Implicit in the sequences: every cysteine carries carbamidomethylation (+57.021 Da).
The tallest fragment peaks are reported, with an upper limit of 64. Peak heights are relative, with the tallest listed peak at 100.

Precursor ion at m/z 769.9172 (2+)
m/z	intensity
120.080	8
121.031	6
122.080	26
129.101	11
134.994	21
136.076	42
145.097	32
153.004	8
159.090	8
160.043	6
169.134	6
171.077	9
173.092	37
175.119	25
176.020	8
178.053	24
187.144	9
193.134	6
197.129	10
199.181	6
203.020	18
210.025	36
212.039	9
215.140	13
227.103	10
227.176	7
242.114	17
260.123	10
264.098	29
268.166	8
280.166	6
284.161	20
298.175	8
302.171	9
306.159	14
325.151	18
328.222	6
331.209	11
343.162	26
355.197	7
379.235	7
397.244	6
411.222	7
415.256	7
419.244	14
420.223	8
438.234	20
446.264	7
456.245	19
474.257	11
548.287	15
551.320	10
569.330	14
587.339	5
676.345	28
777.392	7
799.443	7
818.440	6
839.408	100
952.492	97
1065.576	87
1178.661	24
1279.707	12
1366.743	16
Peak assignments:
m/z 175.119: y1
m/z 306.159: y2
m/z 419.244: y3
m/z 548.287: y4
m/z 676.345: y5
m/z 839.408: y6
m/z 952.492: y7
m/z 1065.576: y8
m/z 1178.661: y9
m/z 1279.707: y10
m/z 1366.743: y11
m/z 173.092: b2
m/z 260.123: b3
m/z 474.257: b5
m/z 587.339: b6
m/z 242.114: b3-18
m/z 343.162: b4-18
m/z 456.245: b5-18
m/z 569.330: b6-18
m/z 145.097: a2
m/z 446.264: a5
m/z 187.144: internal-TL-28
m/z 197.129: internal-TL-18
m/z 199.181: internal-LL-28
m/z 215.140: internal-TL
m/z 227.176: internal-LL
m/z 284.161: internal-STL-18
m/z 302.171: internal-STL
m/z 328.222: internal-TLL
m/z 415.256: internal-STLL
m/z 136.076: imm. Y
Suggested sequence: TASTLLLYQELMR
Match probability: 99%
Next best: none
Formula: C68H115N17O21S
Theoretical neutral mass: 1537.8174 Da
Protein: Serine/threonine-protein kinase TBK1 (Tbk1, Q9WUN2)
Protein positions: 428-440
Observed mass: 1537.820 Da
Order not fixed by the main ion series: T1-A2

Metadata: Species sampled: Mus musculus. Experimental condition: material: testis lysate; time: 17-18 days postpartum; treatment: anti-DICER immunoprecipitation; extract: immunoprecipitate, on-bead trypsin digest. Proteins were subjected to digestion with trypsin. Measured on Q Exactive HF-X (HCD).